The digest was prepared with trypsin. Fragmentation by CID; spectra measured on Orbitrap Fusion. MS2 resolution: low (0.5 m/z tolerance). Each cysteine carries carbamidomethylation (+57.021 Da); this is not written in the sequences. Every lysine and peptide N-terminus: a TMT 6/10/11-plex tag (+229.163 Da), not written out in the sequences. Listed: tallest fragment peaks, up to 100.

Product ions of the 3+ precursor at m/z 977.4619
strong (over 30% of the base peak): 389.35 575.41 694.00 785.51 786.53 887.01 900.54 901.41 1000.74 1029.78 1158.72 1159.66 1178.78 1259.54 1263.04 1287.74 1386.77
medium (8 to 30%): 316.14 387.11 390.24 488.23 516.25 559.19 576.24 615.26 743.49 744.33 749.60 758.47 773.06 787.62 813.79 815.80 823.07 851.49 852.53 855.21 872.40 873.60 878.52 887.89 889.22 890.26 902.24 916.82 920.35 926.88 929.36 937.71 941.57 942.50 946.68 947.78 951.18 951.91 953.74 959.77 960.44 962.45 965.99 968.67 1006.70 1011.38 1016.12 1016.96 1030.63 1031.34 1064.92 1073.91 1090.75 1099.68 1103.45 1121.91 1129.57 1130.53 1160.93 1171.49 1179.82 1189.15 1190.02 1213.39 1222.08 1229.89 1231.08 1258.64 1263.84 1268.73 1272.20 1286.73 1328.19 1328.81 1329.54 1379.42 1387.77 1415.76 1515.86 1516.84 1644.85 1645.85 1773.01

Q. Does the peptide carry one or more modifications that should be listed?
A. No modifications to list.

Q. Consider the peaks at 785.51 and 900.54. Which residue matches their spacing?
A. The two peaks differ by 115.03; this matches aspartate (D), residue mass 115.03.

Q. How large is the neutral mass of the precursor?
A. With 1.00728 as the proton mass, (m/z − 1.00728) × 3 = 2929.364 Da.

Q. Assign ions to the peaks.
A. y3+ = 389.35; y3+ isotope = 390.24; y5+ = 575.41; y5+ isotope = 576.24; b14++ = 694.00; b7+ = 743.49; b7+ isotope = 744.33; b15-H2O++ = 749.60; b15++ = 758.47; y14++ = 773.06; y7+ = 785.51; y7+ isotope = 786.53; b16++ = 823.07; b17++ = 851.49; b18++ = 887.01; y8+ = 900.54; b19-H2O++ = 942.50; y18++ = 965.99; b20++ = 1016.12; y9+ or y20++ = 1029.78; b11+ = 1129.57; b11+ isotope = 1130.53; y10+ or y23++ = 1158.72; b23++ = 1178.78; b24++ = 1222.08; b12+ or y25++ = 1258.64; y12-H2O+ = 1268.73; y12+ = 1286.73; b26++ = 1328.19; b14+ = 1386.77; b14+ isotope = 1387.77; y13+ = 1415.76; b15+ = 1515.86; b15+ isotope = 1516.84; b16+ = 1644.85; b16+ isotope = 1645.85

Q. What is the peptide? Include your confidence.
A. GAGAEGAEGAEEGAEEGAEEDPLSVLTR (firm)